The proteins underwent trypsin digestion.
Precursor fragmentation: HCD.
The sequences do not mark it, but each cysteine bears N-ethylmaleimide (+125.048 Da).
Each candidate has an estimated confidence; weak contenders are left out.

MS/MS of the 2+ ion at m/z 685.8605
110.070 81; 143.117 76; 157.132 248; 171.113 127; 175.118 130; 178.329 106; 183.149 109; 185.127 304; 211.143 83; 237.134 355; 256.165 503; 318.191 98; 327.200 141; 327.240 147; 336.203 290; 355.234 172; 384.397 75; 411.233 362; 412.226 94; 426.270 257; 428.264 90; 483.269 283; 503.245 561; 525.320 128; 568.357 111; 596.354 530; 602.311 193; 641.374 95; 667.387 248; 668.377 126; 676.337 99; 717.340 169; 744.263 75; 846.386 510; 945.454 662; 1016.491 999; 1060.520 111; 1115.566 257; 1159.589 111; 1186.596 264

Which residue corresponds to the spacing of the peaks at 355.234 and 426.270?
The gap is 71.036, which matches alanine (A), residue mass 71.037.

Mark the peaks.
ion	m/z
y5+	503.245
y6+	602.311
y7+	717.340
y8+	846.386
y9+	945.454
y10+	1016.491
y11+	1115.566
y12+	1186.596
b2+	185.127
b3+	256.165
b4+	355.234
b5+	426.270
a2+	157.132
a4+	327.240
int AV-CO	143.117
int AV	171.113

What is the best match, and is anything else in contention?
ALAVAVEDVPSGN[Deamidated]K
Est. probability: 90%

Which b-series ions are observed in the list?
b2, b3, b4 and b5.